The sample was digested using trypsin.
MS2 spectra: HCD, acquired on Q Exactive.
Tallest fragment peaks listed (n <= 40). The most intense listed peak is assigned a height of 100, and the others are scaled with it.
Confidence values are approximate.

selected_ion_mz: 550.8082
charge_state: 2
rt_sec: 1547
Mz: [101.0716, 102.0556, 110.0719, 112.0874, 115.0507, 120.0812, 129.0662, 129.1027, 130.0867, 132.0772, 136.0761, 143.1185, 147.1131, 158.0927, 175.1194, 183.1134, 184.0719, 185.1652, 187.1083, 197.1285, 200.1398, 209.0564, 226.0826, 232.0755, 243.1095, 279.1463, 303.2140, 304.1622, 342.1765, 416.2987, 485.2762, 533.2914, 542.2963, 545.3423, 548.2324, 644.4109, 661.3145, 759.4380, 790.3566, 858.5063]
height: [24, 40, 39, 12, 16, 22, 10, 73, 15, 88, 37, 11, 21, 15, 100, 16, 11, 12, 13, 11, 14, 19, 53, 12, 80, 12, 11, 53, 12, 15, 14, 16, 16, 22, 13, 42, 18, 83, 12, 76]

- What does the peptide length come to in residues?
  9 amino acid residues.

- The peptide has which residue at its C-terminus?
  That is arginine (R).

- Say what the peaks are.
  175.1194 = y1+, 303.2140 = y2+, 416.2987 = y3+, 545.3423 = y4+, 644.4109 = y5+, 759.4380 = y6+, 858.5063 = y7+, 243.1095 = b2+, 342.1765 = b3+, 158.0927 = y1-NH3+, 485.2762 = y8-NH3++, 226.0826 = b2-NH3+, 542.2963 = precursor-NH3++, 101.0716 = imm Q, 102.0556 = imm E, 112.0874 = imm R-NH3

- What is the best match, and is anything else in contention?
  1. NQVDVEIKR (0.99)

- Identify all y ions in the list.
  y1, y2, y3, y4, y5, y6 and y7.

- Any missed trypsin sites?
  Yes, 1; the enzyme did not cut after K8.

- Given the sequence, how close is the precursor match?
  The theoretical value, m/z 550.8066, yields a relative error of +3.0 ppm.

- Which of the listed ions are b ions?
  b2 and b3.